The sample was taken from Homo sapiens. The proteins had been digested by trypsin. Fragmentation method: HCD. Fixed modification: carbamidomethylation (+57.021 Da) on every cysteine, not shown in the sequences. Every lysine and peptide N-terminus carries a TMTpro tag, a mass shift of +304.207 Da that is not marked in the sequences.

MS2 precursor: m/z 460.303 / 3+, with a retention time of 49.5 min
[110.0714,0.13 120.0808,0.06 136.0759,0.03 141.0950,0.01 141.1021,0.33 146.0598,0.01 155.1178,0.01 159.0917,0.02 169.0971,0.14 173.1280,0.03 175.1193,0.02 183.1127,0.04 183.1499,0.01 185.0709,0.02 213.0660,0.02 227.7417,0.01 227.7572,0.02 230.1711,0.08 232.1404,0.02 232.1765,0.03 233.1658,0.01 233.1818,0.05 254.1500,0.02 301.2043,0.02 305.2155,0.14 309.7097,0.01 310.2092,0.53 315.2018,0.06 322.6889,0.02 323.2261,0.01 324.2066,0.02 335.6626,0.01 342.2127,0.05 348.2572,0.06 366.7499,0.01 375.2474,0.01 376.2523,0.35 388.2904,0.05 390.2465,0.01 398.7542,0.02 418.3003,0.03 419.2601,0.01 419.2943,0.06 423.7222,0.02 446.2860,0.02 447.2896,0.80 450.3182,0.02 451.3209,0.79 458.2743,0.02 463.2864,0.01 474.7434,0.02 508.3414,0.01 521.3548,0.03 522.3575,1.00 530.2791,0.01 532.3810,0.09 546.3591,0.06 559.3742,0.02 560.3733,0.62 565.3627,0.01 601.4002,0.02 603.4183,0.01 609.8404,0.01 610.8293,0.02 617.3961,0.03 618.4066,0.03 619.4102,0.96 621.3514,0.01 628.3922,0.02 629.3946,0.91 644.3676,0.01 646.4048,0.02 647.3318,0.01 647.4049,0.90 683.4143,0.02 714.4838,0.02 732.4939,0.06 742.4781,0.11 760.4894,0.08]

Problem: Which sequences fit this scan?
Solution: AALSLPAK
Reliability: high

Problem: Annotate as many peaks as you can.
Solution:
- 451.3209: y1
- 522.3575: y2
- 619.4102: y3
- 310.2092: y3^2+
- 732.4939: y4
- 366.7499: y4^2+
- 376.2523: b1
- 447.2896: b2
- 560.3733: b3
- 647.4049: b4
- 760.4894: b5
- 601.4002: y3-18
- 714.4838: y4-18
- 629.3946: b4-18
- 742.4781: b5-18
- 348.2572: a1
- 419.2943: a2
- 532.3810: a3
- 141.1021: internal-PA-28
- 169.0971: internal-PA
- 305.2155: cleaved tag

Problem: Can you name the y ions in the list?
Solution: y1, y2, y3 and y4.